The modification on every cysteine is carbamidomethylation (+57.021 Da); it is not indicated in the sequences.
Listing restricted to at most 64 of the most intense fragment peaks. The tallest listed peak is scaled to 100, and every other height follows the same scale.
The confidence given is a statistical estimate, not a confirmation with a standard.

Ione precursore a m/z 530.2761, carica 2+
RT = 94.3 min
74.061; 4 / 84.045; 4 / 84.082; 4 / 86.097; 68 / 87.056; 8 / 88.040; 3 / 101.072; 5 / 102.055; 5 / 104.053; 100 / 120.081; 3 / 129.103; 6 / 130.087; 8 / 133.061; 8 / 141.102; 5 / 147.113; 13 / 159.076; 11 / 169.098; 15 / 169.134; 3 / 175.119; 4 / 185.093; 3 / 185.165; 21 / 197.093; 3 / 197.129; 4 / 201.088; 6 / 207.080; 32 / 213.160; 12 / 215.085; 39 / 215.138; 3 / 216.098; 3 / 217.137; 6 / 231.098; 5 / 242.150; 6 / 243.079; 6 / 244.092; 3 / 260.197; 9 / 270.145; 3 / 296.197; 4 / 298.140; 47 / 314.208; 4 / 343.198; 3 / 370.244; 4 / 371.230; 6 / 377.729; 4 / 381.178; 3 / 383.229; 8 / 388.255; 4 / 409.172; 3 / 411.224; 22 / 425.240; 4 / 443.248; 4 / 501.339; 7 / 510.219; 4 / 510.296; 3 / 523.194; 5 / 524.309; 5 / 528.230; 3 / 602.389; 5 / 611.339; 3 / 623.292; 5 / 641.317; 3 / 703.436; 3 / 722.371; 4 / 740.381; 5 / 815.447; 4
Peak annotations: 104.05: imm. M, 86.10: imm. L/I, 298.14: internal EPA, 207.08: y2, 411.22: internal PAEI, 185.17: a2, 169.10: internal PA, 213.16: b2, 201.09: internal AE, 102.06: imm. E, 231.10: internal TE, 740.38: b7, 141.10: internal PA-CO, 296.20: b3-H2O, 443.25: b4, 74.06: imm. T, 425.24: b4-H2O, 84.05: imm. E-H2O, 314.21: b3, 722.37: b7-H2O, 611.34: b6
What it could be:
  LVTEPAEIMG 99%
Modifications: none
Calculated monoisotopic mass: 1058.5318 Da
Matched intensity: 60%
Bond coverage: 6 of 9
Protein match: Adenylyl cyclase-associated protein (CAP2, A0ABI7YY55)
Protein positions: 584-593
Precursor neutral mass: 1058.538 Da

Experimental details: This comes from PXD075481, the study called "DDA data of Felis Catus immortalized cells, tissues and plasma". The sample analysed here came from Felis catus. Sample conditions: material: brain tissue; health: healthy. Enzymatic digestion was performed using trypsin. Setup: Q Exactive HF, HCD.